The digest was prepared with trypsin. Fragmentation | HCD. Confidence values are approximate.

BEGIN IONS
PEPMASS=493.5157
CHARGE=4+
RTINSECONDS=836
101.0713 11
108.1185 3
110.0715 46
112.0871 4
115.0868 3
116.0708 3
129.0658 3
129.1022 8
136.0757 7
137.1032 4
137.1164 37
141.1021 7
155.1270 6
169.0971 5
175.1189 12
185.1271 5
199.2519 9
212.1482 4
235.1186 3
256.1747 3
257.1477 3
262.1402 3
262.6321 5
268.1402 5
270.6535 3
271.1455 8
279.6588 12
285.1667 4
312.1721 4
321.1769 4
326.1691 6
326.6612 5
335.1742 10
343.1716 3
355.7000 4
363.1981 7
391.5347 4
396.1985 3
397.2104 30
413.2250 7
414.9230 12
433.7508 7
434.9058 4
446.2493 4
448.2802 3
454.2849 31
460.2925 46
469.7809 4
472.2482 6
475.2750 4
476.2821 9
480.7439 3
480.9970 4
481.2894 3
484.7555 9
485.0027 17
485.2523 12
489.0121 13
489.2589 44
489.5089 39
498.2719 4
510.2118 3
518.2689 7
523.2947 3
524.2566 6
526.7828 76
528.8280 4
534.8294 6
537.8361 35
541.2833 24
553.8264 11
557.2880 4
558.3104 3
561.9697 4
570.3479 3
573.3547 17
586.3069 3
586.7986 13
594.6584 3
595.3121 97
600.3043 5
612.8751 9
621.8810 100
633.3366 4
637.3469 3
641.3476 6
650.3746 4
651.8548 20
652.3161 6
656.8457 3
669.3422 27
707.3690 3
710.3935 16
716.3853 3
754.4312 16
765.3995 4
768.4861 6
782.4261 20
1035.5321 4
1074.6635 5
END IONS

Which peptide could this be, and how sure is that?
QRQQQLHGERPHLTSR - firm, 99%

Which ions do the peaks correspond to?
[(175.12, "y1"), (363.20, "y3"), (476.28, "y4"), (710.39, "y6"), (355.70, "y6++"), (433.75, "y7++"), (498.27, "y8++"), (526.78, "y9++"), (595.31, "y10++"), (397.21, "y10+++"), (651.85, "y11++"), (434.91, "y11+++"), (285.17, "b2"), (413.23, "b3"), (541.28, "b4"), (271.15, "b4++"), (669.34, "b5"), (335.17, "b5++"), (782.43, "b6"), (1035.53, "y9-NH3"), (518.27, "y9-NH3++"), (586.31, "y10-H2O++"), (586.80, "y10-NH3++"), (707.37, "y12-NH3++"), (268.14, "b2-NH3"), (396.20, "b3-NH3"), (524.26, "b4-NH3"), (262.14, "b4-H2O++"), (262.63, "b4-NH3++"), (652.32, "b5-NH3"), (326.66, "b5-NH3++"), (765.40, "b6-NH3"), (101.07, "a1"), (641.35, "a5"), (754.43, "a6"), (489.01, "parent-H2O++++"), (489.26, "parent-NH3++++"), (235.12, "internal PH"), (343.17, "internal GER"), (110.07, "Imm-H"), (112.09, "Imm-R-NH3"), (489.51, "parent-NH3++++ isotope")]

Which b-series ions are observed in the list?
b2, b3, b4, b5 and b6.

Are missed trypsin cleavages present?
1, C-terminal to R2.